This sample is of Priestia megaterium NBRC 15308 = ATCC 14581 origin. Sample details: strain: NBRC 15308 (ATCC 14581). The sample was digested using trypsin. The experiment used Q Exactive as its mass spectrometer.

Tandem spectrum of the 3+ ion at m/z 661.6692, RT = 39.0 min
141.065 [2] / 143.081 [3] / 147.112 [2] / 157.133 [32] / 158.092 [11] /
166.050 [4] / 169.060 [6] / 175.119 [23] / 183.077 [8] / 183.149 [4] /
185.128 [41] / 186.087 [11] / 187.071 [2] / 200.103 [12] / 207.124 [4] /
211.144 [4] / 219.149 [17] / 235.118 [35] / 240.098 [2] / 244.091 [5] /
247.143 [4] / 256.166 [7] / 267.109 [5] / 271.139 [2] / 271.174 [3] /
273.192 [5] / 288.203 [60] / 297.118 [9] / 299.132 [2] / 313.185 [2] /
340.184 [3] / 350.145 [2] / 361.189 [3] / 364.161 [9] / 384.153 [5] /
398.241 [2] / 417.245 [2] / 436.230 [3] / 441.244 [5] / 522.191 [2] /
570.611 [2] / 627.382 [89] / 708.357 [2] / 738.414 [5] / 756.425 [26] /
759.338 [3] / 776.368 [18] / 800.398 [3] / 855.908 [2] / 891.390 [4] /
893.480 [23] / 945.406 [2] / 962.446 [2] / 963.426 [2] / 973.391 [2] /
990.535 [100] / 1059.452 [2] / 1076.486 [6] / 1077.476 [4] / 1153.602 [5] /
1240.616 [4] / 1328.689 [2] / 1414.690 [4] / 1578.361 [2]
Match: LAAQGQSSSYPHEPIEIR
Confidence in the match: 0.99
Elemental formula: C86H135N25O29; Calculated monoisotopic mass: 1981.9858 Da; Share of listed intensity explained: 79%; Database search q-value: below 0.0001
Ions assigned: 990.535: y(8); 627.382: y(5); 288.203: y(2); 185.128: b(2); 235.118: int PH; 157.133: a(2); 756.425: y(6); 893.480: y(7); 175.119: y(1); 200.103: int AQ; 186.087: int QG; 158.092: y(1)-17; 364.161: int PHE; 256.166: b(3); 738.414: y(6)-18; 441.244: b(5); 1153.602: y(9); 267.109: int HE; 183.149: int PI-28; 211.144: int PI; 207.124: int PH-28; 1414.690: y(12); 800.398: y(14)^2; 143.081: int AA; 340.184: int EPI; 271.174: y(2)-17; 271.139: int AAQ; 417.245: y(3); 855.908: y(15)-17^2